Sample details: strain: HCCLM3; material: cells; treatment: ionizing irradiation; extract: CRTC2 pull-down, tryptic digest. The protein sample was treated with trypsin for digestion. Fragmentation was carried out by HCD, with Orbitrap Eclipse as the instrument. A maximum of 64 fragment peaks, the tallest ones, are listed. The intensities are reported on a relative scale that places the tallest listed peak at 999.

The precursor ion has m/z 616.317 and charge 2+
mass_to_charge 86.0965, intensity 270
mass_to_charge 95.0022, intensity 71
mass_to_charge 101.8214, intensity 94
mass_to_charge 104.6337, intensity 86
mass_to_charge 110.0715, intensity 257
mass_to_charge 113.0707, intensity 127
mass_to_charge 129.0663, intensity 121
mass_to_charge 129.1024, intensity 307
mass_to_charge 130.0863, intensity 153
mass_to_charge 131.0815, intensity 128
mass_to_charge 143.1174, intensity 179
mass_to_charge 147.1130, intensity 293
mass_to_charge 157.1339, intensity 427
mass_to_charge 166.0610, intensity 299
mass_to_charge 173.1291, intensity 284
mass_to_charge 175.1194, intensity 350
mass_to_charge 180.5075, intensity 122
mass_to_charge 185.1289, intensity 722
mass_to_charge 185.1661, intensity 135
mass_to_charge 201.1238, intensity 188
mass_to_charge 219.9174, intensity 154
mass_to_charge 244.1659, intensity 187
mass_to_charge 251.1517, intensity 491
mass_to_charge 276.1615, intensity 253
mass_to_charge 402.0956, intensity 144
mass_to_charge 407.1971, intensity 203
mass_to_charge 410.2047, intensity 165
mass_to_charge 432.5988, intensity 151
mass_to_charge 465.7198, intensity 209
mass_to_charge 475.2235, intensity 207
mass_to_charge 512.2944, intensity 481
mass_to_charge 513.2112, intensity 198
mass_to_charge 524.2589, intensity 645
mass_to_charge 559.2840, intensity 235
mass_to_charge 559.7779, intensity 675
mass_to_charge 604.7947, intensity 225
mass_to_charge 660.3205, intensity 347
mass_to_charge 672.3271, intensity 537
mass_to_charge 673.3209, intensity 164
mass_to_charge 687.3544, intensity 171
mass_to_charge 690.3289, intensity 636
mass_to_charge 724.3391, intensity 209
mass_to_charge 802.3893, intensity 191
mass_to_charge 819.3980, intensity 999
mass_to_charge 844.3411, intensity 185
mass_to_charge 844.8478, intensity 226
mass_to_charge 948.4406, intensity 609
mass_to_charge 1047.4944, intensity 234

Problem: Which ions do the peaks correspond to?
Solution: 86.0965 imm. L/I; 110.0715 imm. H; 157.1339 a2; 173.1291 internal VT-CO; 175.1194 y1; 185.1289 b2; 201.1238 internal VT; 410.2047 y6++; 465.7198 y7-H2O++; 512.2944 y4; 524.2589 y8++; 559.7779 y9++; 672.3271 y5; 819.3980 y6; 948.4406 y7; 1047.4944 y8

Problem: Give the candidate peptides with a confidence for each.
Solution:
- IAVEFC(cam)HVTR (99%)

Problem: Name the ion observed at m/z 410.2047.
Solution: m/z 410.2047 is y6++: the last 6 residues (FCHVTR), charge 2+.

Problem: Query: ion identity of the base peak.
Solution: It is y6 at m/z 819.3980: the last 6 residues (FCHVTR), charge 1+.

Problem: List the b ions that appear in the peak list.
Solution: b2.

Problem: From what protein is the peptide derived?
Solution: Vacuolar protein sorting-associated protein 53 homolog (VPS53, Q5VIR6), residues 316 to 325.